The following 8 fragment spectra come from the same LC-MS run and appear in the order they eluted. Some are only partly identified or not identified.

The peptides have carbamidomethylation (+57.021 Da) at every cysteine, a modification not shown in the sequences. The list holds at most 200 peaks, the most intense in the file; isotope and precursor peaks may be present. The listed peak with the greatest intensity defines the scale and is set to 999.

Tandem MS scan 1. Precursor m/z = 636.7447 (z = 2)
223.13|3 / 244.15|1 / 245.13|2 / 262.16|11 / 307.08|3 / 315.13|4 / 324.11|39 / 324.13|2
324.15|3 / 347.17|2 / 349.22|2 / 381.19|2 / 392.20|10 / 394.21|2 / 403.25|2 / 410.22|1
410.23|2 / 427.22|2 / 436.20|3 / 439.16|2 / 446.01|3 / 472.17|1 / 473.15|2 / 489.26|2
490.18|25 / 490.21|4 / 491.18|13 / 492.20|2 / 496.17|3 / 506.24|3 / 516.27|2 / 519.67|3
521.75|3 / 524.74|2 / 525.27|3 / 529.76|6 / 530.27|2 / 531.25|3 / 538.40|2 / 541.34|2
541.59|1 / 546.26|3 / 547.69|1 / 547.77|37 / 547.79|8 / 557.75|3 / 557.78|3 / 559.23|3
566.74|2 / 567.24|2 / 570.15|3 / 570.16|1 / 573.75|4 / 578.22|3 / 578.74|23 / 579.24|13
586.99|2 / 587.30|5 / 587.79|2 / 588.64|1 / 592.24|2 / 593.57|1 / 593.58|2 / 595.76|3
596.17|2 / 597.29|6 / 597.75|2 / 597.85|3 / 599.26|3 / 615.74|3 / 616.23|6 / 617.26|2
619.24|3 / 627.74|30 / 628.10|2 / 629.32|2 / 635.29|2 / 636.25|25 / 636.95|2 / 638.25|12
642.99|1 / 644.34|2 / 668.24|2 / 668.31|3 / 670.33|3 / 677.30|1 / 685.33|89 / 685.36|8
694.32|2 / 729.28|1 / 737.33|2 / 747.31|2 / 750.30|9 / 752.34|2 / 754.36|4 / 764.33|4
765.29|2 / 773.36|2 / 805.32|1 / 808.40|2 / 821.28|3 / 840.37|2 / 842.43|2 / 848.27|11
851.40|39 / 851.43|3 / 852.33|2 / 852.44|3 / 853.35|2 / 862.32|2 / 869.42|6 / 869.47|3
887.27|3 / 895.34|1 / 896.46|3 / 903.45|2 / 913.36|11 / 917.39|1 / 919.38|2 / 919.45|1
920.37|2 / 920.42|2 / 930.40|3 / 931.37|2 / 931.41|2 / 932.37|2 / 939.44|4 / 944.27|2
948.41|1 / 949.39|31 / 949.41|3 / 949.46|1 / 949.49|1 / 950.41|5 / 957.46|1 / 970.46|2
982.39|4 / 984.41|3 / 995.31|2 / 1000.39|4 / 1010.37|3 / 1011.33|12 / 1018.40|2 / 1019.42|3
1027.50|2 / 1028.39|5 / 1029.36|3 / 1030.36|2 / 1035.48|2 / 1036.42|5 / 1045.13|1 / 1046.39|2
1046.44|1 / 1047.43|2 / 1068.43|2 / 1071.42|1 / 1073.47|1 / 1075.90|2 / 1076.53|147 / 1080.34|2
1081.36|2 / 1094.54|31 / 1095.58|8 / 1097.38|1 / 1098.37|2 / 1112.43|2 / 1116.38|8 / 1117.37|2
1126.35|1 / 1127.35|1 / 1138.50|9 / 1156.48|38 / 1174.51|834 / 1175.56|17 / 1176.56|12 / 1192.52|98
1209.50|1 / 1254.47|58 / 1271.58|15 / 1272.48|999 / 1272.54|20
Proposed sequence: RS[+79.9663]PS[+79.9663]PYYSR
Confidence: 90%
Peak annotations:
* 262.16 = y2
* 685.33 = y5
* 852.33 = y6
* 949.39 = y7
* 1116.38 = y8
* 324.11 = b2
* 848.27 = b6
* 1011.33 = b7
* 1098.37 = b8
* 245.13 = y2-NH3
* 668.31 = y5-NH3
* 754.36 = y6-H3PO4
* 851.40 = y7-H3PO4
* 931.37 = y7-H2O
* 932.37 = y7-NH3
* 1018.40 = y8-H3PO4
* 307.08 = b2-NH3
* 490.18 = b4-H3PO4
* 570.15 = b4-H2O
* 750.30 = b6-H3PO4
* 913.36 = b7-H3PO4
* 1000.39 = b8-H3PO4
* 1080.34 = b8-H2O
* 1081.36 = b8-NH3
* 627.74 = p-H2O++
* 1272.48 = p
* 491.18 = b4-H3PO4 M+1

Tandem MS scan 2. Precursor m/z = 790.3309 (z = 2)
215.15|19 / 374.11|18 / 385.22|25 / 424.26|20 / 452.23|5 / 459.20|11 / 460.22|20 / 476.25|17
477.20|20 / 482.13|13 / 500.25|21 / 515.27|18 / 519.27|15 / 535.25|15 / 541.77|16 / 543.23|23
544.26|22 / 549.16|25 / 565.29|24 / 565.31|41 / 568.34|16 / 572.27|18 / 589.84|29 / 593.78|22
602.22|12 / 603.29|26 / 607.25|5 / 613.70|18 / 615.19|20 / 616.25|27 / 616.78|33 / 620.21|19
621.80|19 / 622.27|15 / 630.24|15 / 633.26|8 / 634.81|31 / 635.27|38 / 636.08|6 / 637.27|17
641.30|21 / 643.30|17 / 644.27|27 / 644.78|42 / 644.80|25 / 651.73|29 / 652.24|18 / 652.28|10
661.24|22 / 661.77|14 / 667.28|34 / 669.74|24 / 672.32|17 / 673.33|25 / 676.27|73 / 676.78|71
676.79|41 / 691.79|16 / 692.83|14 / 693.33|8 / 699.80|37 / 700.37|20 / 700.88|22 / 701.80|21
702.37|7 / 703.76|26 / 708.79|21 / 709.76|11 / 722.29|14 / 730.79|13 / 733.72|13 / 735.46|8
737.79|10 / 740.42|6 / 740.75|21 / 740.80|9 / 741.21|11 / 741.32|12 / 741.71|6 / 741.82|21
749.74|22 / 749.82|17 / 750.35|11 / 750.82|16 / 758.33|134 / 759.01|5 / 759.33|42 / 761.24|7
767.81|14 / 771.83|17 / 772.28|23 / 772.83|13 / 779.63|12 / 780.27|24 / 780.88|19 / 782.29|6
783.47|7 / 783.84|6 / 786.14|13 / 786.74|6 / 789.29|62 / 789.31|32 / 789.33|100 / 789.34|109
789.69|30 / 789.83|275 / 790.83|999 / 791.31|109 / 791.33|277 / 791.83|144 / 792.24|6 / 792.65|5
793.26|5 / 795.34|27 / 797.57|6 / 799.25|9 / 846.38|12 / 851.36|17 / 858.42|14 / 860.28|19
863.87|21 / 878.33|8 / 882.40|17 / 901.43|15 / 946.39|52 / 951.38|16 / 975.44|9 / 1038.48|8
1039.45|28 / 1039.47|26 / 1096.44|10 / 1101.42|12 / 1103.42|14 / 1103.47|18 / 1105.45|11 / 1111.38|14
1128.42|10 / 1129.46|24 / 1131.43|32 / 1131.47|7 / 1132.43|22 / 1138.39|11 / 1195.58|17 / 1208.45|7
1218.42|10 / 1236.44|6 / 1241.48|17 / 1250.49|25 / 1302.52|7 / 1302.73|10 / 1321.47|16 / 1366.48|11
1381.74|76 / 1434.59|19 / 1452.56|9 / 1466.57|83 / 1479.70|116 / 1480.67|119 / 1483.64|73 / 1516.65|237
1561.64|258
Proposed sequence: IDTM[+15.9949]GTY[+79.9663]HGM[+15.9949]TLK
Confidence: 90%
Peak annotations:
* 565.31 = y5
* 702.37 = y6
* 1103.47 = y9
* 1250.49 = y10
* 676.27 = y11++
* 1466.57 = y12
* 477.20 = b4
* 635.27 = b6
* 543.23 = y9-H2O++
* 667.28 = y11-H2O++
* 459.20 = b4-H2O
* 860.28 = b7-H2O
* 651.73 = b11-H2O++
* 758.33 = p-CH4SO++
* 676.78 = y11++ M+1

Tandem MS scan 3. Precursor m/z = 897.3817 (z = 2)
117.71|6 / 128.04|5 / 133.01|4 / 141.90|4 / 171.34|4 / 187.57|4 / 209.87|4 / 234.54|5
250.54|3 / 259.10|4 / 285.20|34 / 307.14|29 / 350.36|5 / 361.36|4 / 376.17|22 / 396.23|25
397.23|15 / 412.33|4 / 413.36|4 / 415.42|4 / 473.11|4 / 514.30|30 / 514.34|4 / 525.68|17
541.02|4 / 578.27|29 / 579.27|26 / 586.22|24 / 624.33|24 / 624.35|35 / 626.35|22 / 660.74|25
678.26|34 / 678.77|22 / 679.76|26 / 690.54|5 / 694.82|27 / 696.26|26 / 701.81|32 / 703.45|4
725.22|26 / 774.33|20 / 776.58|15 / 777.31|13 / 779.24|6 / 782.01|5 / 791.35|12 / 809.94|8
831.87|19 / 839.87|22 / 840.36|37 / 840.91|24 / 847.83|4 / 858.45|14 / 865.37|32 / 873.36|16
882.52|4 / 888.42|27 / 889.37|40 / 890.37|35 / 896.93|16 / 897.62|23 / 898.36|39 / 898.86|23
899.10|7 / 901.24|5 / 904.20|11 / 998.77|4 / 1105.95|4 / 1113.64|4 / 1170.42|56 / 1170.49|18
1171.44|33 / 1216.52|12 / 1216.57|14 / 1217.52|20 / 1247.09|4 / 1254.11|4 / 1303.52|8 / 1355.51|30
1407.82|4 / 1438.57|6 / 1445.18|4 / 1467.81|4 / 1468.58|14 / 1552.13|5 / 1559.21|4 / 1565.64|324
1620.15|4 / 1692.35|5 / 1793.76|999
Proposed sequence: DLPLGQPHY[+79.9663]DSPSCK
Confidence: 99%
Peak annotations:
* 307.14 = y2
* 578.27 = y5
* 1170.42 = y9
* 1355.51 = y11
* 678.26 = y11++
* 1468.58 = y12
* 1565.64 = y13
* 839.87 = y14++
* 624.33 = b6
* 858.45 = b8
* 1216.52 = b10
* 1303.52 = b11
* 376.17 = y3-H2O
* 774.33 = y13-H2O++
* 1793.76 = p
* 396.23 = int. PLGQ
* 840.36 = y14++ M+1

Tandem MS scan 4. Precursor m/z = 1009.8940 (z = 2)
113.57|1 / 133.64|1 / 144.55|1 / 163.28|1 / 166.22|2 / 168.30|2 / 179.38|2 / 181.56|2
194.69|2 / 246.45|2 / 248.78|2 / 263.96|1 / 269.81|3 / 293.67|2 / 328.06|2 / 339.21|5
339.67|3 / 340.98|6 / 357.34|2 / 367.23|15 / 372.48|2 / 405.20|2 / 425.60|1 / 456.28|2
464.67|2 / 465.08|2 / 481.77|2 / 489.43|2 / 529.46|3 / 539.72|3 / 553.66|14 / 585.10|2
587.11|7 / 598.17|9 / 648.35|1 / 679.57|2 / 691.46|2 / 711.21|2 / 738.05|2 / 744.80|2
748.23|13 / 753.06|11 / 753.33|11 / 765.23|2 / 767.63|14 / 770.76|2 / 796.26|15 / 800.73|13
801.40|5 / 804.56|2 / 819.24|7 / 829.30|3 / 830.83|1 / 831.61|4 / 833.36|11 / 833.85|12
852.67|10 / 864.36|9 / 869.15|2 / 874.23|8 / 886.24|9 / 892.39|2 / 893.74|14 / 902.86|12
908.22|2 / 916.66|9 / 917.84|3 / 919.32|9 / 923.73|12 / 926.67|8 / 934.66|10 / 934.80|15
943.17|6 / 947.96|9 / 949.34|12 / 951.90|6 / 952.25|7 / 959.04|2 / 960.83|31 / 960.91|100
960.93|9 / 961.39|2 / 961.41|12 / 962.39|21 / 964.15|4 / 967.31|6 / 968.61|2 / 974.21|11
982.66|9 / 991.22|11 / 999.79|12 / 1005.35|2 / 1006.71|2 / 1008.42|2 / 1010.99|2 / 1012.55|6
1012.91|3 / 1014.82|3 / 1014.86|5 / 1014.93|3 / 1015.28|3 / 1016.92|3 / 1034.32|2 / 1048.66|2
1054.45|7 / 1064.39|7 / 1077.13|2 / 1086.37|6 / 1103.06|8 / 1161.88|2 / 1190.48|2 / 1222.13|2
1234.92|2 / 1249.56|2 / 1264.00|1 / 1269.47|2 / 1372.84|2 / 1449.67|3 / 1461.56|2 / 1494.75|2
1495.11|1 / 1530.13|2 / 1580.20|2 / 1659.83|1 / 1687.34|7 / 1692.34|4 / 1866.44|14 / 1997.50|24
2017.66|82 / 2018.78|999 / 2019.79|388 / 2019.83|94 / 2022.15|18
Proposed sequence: VSSDEEHTVDS[+79.9663]CISDMK
Confidence: 20%
Other possibilities: VSSDEEHT[+79.9663]VDSCISDMK - 15%; VSS[+79.9663]DEEHTVDSCISDMK - 10%; VS[+79.9663]SDEEHTVDSCISDMK - 10%; another sequence or form - 45%
These differ only in where the modification sits.
Peak annotations, taking the likeliest candidate:
* 753.33 = y6
* 960.91 = p-H3PO4++
* 2018.78 = p
* 961.41 = p-H3PO4++ M+1
* 2019.79 = p M+1

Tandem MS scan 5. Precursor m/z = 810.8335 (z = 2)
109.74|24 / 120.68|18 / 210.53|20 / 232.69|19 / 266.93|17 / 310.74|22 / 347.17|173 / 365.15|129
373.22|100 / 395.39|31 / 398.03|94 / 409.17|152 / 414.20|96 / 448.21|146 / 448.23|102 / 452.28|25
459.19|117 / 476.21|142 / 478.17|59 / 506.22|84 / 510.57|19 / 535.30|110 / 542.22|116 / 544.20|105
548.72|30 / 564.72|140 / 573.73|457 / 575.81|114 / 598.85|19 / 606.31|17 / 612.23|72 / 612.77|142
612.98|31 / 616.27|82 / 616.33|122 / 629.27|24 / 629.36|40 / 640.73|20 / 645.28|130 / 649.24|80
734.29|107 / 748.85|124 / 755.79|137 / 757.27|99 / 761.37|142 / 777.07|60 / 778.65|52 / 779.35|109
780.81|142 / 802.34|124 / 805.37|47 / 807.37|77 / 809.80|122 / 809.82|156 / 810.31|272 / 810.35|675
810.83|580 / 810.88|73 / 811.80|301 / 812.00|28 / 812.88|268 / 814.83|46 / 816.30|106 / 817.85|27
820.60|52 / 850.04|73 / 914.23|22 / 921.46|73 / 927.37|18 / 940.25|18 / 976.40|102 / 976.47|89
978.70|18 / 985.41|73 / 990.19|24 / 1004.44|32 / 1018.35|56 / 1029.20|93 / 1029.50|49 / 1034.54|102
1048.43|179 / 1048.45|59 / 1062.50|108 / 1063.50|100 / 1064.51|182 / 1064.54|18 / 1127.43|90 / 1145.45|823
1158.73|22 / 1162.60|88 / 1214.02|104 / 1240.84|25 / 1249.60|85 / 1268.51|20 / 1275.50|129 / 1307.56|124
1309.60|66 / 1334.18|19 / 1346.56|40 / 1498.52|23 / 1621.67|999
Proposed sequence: FQAEPY[+79.9663]GLEDDTR
Confidence: 90%
Peak annotations:
* 506.22 = y4
* 805.37 = y7
* 1145.45 = y9
* 347.17 = b3
* 476.21 = b4
* 816.30 = b6
* 1127.43 = y9-H2O
* 564.72 = y9-NH3++
* 459.19 = b4-NH3
* 810.83 = p++

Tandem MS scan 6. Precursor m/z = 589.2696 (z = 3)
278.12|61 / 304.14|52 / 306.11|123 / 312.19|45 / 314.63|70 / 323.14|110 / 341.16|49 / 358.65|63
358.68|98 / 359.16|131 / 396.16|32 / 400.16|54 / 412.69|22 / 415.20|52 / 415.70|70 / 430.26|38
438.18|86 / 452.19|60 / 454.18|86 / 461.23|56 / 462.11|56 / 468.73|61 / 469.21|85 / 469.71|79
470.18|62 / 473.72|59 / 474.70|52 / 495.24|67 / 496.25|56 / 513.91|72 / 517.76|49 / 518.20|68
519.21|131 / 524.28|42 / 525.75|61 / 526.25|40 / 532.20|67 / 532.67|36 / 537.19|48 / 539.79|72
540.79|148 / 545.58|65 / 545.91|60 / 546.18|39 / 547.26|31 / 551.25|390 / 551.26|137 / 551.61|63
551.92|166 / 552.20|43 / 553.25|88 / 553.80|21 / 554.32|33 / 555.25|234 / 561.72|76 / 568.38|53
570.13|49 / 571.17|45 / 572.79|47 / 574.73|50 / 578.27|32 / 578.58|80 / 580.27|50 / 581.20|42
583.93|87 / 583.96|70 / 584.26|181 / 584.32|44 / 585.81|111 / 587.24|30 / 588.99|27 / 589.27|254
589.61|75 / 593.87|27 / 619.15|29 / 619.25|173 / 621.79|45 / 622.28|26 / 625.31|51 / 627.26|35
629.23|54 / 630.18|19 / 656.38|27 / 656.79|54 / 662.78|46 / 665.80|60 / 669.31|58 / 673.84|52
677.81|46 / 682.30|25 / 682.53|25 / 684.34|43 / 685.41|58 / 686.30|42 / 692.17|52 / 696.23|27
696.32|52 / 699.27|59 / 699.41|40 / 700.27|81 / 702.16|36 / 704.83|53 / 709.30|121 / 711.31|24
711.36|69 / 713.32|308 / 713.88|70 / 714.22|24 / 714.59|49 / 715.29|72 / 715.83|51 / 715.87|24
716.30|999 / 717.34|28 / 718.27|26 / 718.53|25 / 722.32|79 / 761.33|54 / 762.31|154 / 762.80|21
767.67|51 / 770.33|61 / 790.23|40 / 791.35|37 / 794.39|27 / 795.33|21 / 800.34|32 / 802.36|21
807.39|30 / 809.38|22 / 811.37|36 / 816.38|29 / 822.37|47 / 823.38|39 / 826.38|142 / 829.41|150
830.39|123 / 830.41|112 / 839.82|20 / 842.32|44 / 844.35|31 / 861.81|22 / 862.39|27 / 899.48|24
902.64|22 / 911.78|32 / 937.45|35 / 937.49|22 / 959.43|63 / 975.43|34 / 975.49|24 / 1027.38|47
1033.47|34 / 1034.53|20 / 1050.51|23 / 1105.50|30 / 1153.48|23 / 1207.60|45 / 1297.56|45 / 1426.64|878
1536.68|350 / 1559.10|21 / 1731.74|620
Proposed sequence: NPQPSHFELPTY[+79.9663]QK
Confidence: 99%
Peak annotations:
* 518.20 = y3
* 619.25 = y4
* 716.30 = y5
* 358.65 = y5++
* 415.20 = y6++
* 1105.50 = y8
* 553.25 = y8++
* 621.79 = y9++
* 1426.64 = y11
* 826.38 = y13++
* 551.25 = y13+++
* 469.21 = b8++
* 1050.51 = b9
* 525.75 = b9++
* 699.27 = y5-NH3
* 811.37 = y6-H2O
* 656.79 = y10-NH3++
* 704.83 = y11-H2O++
* 1536.68 = y12-H2O
* 323.14 = b3-NH3
* 791.35 = b7-NH3
* 1033.47 = b9-NH3
* 589.27 = p+++
* 312.19 = int. LPT
* 547.26 = int. PQPSH
* 469.71 = b8++ M+1
* 526.25 = b9++ M+1
* 589.61 = p+++ M+1

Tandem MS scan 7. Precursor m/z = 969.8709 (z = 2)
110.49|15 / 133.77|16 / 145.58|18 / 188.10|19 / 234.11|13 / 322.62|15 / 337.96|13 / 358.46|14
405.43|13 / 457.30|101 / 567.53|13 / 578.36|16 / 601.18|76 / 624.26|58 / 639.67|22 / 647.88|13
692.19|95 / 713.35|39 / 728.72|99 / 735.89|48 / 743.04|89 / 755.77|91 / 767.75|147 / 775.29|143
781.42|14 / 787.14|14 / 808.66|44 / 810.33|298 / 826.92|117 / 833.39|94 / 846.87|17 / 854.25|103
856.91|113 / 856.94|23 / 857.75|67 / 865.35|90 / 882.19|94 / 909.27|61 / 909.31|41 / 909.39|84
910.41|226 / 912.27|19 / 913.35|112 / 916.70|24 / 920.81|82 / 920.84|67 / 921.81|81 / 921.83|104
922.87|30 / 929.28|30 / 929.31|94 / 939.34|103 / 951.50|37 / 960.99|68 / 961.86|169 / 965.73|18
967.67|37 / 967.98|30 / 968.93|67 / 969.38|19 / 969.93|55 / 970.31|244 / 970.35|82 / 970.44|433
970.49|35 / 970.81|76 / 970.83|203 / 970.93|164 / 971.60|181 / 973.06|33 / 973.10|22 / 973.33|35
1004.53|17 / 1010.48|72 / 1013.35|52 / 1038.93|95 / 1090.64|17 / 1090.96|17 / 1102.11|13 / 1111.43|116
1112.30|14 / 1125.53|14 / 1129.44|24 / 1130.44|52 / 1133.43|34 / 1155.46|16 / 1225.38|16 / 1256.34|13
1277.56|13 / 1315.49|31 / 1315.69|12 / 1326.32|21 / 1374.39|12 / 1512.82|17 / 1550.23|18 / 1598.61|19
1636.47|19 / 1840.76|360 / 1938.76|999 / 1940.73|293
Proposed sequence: NQY[+79.9663]DNDVTVWS[+79.9663]PQGR
Confidence: 90%
Peak annotations:
* 624.26 = y5
* 810.33 = y6
* 909.39 = y7
* 929.31 = b7
* 1315.49 = b10
* 912.27 = b7-NH3

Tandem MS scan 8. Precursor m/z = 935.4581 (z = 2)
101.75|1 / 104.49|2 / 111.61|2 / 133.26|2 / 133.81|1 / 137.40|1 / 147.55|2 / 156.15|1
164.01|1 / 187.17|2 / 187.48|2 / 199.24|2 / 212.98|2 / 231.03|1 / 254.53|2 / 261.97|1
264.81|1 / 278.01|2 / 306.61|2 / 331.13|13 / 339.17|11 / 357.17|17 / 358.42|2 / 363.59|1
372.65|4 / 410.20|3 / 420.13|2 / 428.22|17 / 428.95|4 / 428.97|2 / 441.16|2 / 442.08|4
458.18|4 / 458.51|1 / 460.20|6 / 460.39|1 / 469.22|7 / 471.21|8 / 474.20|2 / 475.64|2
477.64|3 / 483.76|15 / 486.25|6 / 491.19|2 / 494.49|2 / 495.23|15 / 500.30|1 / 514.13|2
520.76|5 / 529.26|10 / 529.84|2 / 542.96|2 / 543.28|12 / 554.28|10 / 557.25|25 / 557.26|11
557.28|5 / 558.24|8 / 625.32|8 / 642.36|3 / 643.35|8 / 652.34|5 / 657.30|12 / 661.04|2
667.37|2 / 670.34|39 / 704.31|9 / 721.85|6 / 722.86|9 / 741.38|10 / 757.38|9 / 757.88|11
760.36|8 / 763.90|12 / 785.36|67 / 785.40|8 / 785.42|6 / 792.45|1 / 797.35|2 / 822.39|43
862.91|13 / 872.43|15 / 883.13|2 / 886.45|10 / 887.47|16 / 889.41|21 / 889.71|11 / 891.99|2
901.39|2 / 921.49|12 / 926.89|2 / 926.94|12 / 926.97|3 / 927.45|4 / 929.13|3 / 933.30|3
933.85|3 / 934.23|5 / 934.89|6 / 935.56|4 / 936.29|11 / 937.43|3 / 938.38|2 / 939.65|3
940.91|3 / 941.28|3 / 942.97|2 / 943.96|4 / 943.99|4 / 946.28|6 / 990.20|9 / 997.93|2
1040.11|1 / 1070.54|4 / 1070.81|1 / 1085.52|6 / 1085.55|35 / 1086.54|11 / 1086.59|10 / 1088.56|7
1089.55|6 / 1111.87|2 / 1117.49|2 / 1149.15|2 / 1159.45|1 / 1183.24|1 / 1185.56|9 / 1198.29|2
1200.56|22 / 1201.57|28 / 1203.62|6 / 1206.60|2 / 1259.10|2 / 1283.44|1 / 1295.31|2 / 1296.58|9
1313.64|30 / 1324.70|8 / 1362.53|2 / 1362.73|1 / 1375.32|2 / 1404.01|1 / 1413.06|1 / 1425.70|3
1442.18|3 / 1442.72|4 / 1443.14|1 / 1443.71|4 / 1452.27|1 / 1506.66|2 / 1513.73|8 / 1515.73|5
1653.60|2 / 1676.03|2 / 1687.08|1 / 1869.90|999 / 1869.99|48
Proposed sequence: GAVEAELDPVEY[+79.9663]TLRK
Confidence: 80%
Other possibilities: GAVEAELDPVEYT[+79.9663]LRK - 10%
These differ only in where the modification sits.
Peak annotations, taking the likeliest candidate:
* 760.36 = y5
* 889.41 = y6
* 1085.55 = y8
* 543.28 = y8++
* 1200.56 = y9
* 1313.64 = y10
* 721.85 = y11++
* 1513.73 = y12
* 357.17 = b4
* 428.22 = b5
* 557.26 = b6
* 670.34 = b7
* 785.36 = b8
* 862.91 = y14-NH3++
* 339.17 = b4-H2O
* 410.20 = b5-H2O
* 652.34 = b7-H2O
* 529.26 = a6
* 886.45 = p-H3PO4++
* 926.94 = p-NH3++
* 1869.90 = p

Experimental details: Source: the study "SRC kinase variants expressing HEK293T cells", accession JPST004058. Origin (species): Homo sapiens. Recorded for this sample: strain: HEK293T; material: cell lysate; extract: TiO2 phosphopeptide enrichment. Digestion of the proteins employed trypsin.